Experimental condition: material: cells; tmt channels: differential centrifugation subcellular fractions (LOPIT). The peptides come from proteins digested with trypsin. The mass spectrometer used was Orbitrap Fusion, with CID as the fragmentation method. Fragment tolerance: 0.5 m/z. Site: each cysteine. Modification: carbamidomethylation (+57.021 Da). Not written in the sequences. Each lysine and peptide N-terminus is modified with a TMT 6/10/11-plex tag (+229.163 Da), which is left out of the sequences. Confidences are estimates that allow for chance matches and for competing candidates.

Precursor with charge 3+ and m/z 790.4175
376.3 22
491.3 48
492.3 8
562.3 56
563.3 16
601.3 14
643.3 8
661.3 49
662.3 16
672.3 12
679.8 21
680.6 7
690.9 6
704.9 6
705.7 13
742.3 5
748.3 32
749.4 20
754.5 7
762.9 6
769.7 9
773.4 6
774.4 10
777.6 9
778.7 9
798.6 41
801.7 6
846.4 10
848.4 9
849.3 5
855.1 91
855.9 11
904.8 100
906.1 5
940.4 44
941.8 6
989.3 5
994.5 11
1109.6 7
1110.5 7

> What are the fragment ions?
376.3: y1
491.3: y2
492.3: y2 13C
562.3: y3
563.3: y3 13C
601.3: b3
643.3: y4-H2O
661.3: y4
662.3: y4 13C
705.7: b9^2
748.3: b4
774.4: y5
798.6: b11^2
855.1: b12^2
904.8: b13^2
940.4: b14^2
1109.6: b7

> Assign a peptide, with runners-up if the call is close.
NWAFPTYNWDAIVADK - almost certain, 99%